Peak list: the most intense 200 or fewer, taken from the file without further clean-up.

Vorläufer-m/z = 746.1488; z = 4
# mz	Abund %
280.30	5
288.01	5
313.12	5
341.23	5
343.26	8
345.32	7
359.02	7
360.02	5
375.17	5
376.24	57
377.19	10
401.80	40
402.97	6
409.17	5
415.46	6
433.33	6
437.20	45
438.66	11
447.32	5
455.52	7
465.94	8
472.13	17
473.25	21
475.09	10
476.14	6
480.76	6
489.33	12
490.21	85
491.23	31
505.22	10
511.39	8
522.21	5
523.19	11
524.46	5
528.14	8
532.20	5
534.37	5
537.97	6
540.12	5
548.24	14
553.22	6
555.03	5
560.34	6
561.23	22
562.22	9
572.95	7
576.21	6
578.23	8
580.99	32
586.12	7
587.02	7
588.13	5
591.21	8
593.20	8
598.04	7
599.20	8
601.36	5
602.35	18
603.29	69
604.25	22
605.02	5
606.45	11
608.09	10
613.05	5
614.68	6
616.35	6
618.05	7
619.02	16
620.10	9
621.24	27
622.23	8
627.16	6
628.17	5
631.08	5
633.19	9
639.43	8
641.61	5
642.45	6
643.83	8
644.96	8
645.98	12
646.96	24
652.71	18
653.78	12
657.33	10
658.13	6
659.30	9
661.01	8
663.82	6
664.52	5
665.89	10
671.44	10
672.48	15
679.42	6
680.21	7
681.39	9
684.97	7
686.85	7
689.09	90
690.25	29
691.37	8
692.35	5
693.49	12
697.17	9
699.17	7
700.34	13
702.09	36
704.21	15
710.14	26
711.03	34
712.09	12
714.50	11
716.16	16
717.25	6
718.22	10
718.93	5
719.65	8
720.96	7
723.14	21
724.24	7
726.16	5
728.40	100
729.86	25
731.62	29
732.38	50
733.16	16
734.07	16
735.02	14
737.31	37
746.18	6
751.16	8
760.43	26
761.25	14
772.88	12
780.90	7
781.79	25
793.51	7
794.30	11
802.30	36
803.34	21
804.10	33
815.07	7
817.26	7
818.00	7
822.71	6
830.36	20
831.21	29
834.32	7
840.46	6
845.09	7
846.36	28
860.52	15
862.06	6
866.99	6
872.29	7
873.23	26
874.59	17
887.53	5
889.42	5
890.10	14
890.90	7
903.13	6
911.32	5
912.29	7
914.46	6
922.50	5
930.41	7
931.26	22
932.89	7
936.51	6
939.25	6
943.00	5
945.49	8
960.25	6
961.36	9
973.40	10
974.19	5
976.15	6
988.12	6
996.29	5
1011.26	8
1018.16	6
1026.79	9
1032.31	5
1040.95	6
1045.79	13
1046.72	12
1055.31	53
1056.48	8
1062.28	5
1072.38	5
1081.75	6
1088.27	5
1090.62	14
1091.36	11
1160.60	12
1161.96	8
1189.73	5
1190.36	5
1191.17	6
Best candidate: (+229.16)-LFAQLAGDDMEVSATELMNILNK(+229.16) 99%
Theoretical neutral mass: 2980.5655 Da
Mass error: +0.2 ppm
Intensity explained: 25%
Protein match: Calpain small subunit 1 (CAPNS1, P04632)
Taxon: Homo sapiens
Annotation: 343.26 is b1+, 376.24 is y1+, 377.19 is y1+ M+1, 490.21 is y2+ or b2+, 561.23 is b3+, 562.22 is b3+ M+1, 603.29 is y3+, 604.25 is y3+ M+1, 702.09 is b11-H2O++, 711.03 is b11++, 732.38 is y11++, 760.43 is b12++, 802.30 is b5+, 803.34 is b5+ M+1, 804.10 is b13++, 830.36 is y5+, 890.10 is b15++, 930.41 is b7+, 961.36 is y6+, 1055.31 is y17++, 1090.62 is y18++, 1160.60 is b9+

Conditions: The sample comes from Homo sapiens. Conditions of this sample: material: cells (streptavidin-enriched proximity-labeled proteins); genotype: doxycycline-inducible AT1R-APEX overexpression; extract: biotin-streptavidin enrichment; method: TMT multiplexed labeling, Orbitrap. The proteins had been digested by trypsin. These are CID spectra. Fragment masses are of low resolution, good to about 0.5 m/z.